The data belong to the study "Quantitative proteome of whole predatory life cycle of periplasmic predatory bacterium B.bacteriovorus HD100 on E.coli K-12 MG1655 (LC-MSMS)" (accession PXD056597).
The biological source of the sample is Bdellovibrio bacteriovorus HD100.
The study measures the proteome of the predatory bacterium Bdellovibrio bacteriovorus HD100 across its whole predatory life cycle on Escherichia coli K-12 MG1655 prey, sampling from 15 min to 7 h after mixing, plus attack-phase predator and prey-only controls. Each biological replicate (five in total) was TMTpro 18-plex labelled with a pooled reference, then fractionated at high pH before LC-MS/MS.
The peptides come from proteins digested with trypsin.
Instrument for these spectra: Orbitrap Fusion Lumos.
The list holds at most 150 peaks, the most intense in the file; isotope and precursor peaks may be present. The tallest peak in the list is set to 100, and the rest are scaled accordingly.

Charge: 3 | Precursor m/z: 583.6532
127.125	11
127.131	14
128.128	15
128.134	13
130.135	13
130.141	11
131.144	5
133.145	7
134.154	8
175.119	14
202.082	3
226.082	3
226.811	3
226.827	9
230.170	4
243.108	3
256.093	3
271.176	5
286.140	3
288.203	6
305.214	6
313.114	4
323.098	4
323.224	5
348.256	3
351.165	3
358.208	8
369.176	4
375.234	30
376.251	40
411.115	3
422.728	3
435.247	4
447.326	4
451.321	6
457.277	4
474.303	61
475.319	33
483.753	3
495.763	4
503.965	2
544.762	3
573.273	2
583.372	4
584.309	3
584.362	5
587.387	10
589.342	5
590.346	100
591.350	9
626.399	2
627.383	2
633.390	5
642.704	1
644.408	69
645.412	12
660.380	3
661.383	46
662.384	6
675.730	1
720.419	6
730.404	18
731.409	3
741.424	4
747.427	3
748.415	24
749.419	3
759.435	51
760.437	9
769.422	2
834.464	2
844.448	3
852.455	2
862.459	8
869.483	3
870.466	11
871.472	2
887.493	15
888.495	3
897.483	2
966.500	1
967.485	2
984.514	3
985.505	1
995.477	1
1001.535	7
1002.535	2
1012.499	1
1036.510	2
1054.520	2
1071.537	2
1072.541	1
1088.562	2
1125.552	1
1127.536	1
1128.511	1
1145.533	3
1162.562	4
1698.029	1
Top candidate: [+304.2071]-AVDASNQDGIVSLR, firm, 99%
Modified residues: a TMTpro tag on the N-terminus; Elemental formula: C67[13C]7H126N20[15N]2O26; Calculated mass: 1747.9389 Da; Precursor error: -0.7 ppm; Intensity explained: 87%; Protein's organism: Bdellovibrio bacteriovorus; Observed mass: 1747.938 Da; Stretches of unproven order: none
Assigned peaks:
reporter ion 127.125
reporter ion 127.131
reporter ion 128.128
reporter ion 128.134
reporter ion 130.135
reporter ion 130.141
reporter ion 131.144
reporter ion 133.145
reporter ion 134.154
y1 175.119
internal SN 202.082
internal NQ 243.108
y2-NH3 271.176
internal VDA 286.140
y2 288.203
cleaved tag 305.214
a1 348.256
y3-NH3 358.208
y3 375.234
b1 376.251
y8-H2O(2+) 435.247
a2 447.326
y4-NH3 457.277
y4 474.303
b2 475.319
y5 587.387
b3 590.346
b3 M+1 591.350
y6-H2O 626.399
y6-NH3 627.383
a4 633.390
y6 644.408
y6 M+1 645.412
b4 661.383
b4 M+1 662.384
a5 720.419
b5-H2O 730.404
b5-H2O M+1 731.409
y7-H2O 741.424
b5 748.415
b5 M+1 749.419
y7 759.435
y7 M+1 760.437
a6 834.464
b6-H2O 844.448
b6 862.459
y8-H2O 869.483
y8-NH3 870.466
y8-NH3 M+1 871.472
y8 887.493
y8 M+1 888.495
y9-NH3 984.514
y9 1001.535
y9 M+1 1002.535
y10-NH3 1071.537
y10-NH3 M+1 1072.541
y10 1088.562
b9-NH3 1145.533
b9 1162.562